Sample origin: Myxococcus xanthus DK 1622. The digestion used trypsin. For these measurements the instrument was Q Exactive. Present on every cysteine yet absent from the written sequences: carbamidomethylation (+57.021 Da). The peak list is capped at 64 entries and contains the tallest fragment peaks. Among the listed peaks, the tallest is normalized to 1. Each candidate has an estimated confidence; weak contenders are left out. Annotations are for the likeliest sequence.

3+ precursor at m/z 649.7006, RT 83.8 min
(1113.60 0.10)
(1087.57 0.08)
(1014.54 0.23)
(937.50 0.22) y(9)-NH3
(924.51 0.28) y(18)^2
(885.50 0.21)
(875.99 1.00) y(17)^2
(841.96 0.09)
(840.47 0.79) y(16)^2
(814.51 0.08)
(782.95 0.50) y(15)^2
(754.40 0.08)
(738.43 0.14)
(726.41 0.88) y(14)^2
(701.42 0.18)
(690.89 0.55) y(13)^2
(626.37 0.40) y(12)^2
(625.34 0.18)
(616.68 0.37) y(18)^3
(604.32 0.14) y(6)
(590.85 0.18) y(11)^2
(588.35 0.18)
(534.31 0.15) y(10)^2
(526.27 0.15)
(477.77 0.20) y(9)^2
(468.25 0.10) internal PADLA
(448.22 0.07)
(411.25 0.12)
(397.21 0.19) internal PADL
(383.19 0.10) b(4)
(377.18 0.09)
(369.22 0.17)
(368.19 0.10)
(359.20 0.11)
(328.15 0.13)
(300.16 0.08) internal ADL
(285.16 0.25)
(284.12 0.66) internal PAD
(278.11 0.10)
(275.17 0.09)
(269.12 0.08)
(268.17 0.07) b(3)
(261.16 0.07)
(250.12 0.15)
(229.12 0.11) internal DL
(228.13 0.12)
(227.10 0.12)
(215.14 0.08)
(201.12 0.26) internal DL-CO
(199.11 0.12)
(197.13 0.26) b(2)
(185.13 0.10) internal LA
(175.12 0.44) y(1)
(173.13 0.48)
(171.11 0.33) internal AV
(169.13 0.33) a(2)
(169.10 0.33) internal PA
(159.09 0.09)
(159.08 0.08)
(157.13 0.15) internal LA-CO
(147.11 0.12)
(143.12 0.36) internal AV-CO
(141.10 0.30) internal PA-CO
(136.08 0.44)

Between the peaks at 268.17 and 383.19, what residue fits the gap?
The gap comes to 115.02. The residue that fits is aspartate (D), residue mass 115.03.

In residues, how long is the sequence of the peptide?
Length: 19 residues.

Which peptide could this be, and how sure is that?
1) VPADLAEALIPRPGAMAVR 99%